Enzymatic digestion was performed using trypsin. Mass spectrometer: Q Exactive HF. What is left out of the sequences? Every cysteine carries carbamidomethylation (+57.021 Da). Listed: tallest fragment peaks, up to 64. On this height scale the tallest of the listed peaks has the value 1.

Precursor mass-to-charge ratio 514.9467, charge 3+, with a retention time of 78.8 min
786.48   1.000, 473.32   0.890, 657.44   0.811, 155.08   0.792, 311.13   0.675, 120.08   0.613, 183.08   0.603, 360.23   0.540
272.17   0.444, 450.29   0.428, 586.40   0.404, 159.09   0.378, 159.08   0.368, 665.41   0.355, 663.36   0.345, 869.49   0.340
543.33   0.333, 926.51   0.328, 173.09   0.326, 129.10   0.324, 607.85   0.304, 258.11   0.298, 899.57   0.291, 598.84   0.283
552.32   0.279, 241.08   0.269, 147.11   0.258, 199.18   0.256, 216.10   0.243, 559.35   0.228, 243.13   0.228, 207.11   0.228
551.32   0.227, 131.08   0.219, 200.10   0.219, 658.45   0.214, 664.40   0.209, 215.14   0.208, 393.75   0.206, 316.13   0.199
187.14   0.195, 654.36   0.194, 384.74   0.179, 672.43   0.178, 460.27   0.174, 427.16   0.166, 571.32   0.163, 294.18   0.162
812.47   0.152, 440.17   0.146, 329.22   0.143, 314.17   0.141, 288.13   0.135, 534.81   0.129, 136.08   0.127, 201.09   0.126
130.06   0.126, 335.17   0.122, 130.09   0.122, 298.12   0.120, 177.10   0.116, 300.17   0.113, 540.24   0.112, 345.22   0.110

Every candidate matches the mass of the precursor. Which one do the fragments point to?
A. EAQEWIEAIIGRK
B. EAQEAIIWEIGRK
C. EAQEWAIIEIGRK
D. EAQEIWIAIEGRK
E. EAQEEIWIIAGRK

The answer is EAQEWIEAIIGRK, option A.

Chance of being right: 99%
Marked peaks: 129.10 y1-H2O, 130.09 y1-NH3, 147.11 y1, 159.09 imm W, 173.09 a2, 183.08 b2-H2O, 200.10 int AQ, 201.09 b2, 215.14 int IE-CO, 243.13 int IE, 258.11 int QE, 272.17 int WI-CO, 288.13 int EW-CO, 298.12 int EW-H2O, 300.17 int WI, 311.13 b3-H2O, 314.17 int IEA, 316.13 int EW, 329.22 y6²⁺, 360.23 y3, 384.74 y7-H2O²⁺, 393.75 y7²⁺, 450.29 y8²⁺, 473.32 y4, 534.81 y9-NH3²⁺, 543.33 y9²⁺, 586.40 y5, 598.84 y10-H2O²⁺, 607.85 y10²⁺, 657.44 y6, 663.36 y11-NH3²⁺, 786.48 y7, 899.57 y8